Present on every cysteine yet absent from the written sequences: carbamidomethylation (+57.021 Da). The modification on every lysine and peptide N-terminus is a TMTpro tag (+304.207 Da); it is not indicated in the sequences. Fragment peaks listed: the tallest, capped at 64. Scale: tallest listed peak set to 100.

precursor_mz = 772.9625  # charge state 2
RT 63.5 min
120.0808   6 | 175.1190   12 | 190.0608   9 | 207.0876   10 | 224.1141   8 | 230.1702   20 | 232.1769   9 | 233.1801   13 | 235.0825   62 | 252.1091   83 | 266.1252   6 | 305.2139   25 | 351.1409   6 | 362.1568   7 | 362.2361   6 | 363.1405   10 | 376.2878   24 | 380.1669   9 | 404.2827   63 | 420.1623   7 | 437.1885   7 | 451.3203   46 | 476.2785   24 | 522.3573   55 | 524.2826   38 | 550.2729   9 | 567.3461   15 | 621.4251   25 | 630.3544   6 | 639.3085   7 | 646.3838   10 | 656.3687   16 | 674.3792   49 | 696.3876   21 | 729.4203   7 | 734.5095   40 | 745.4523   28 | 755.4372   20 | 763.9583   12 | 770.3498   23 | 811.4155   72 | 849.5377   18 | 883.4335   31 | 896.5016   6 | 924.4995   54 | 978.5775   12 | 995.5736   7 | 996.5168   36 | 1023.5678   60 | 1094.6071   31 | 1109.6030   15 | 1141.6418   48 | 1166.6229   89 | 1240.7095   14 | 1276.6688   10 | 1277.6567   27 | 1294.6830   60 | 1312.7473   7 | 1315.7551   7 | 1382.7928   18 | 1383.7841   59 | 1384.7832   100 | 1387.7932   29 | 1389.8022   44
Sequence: VYEDLVAK [0.99]
Modifications: only the fixed ones | Molecular formula: C59[13C]14H119N11[15N]4O20 | Matched intensity: 37% | Backbone bonds with an ion: 7 of 7 | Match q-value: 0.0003 | Measured neutral mass: 1543.910 Da | Peptide ends: one end was not made by the enzyme
Ions assigned: 811.4155 = b4, 404.2827 = b1, 1023.5678 = b6, 522.3573 = y2, 924.4995 = b5, 1141.6418 = y7, 451.3203 = y1, 734.5095 = y4, 1094.6071 = b7, 305.2139 = intact tag, 621.4251 = y3, 376.2878 = a1, 696.3876 = b3, 849.5377 = y5, 567.3461 = b2, 978.5775 = y6, 763.9583 = p-H2O 2+, 995.5736 = a6, 896.5016 = a5

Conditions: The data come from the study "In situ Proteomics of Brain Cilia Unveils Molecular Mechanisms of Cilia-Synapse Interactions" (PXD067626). Material from Mus musculus was analysed. Conditions of this sample: extract: streptavidin-enriched biotinylated proteins; fraction: fraction 5. Peptides were produced with trypsin as the protease. MS2 fragmentation method: HCD.